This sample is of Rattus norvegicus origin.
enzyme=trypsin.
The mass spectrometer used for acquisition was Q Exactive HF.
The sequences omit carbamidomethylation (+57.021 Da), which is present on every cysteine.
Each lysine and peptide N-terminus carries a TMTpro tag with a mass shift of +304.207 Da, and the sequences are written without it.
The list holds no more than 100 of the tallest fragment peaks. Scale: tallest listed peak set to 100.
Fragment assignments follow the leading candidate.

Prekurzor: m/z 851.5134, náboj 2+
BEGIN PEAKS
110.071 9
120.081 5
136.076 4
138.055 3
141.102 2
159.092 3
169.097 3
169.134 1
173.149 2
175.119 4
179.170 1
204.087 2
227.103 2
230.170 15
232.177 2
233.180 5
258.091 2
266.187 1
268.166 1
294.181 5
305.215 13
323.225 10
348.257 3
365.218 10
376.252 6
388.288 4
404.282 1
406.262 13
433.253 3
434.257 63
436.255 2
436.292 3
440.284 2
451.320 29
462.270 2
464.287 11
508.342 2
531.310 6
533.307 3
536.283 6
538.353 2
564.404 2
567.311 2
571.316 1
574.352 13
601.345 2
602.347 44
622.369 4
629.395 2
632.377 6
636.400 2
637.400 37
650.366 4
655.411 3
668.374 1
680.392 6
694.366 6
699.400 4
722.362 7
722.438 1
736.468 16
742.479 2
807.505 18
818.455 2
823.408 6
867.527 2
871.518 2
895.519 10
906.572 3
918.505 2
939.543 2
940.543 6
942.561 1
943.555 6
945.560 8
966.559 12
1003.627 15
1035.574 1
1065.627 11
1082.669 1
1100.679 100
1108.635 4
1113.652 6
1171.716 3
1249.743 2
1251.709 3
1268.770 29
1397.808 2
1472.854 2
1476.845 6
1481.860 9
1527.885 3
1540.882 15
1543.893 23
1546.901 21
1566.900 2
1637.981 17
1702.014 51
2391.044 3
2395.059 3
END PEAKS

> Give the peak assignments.
  451.32 y1
  637.40 y2
  736.47 y3
  807.51 y4
  906.57 y5
  1003.63 y6
  1100.68 y7
  1171.72 y8
  1268.77 y9
  434.26 b1
  531.31 b2
  602.35 b3
  699.40 b4
  895.52 b6
  966.56 b7
  1065.63 b8
  1251.71 b9
  406.26 a1
  574.35 a3
  867.53 a6
  1702.01 p
  141.10 int PA-CO
  169.10 int PA
  268.17 int PVA
  294.18 int PPV
  365.22 int APPV
  462.27 int PAPPV
  464.29 int PPVAV
  533.31 int PAPPVA
  650.37 int PPVAVW
  159.09 immonium W
  305.22 intact tag

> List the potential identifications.
EPAPPVAVWK
Assignment confidence: 0.99
Other possibilities: none in contention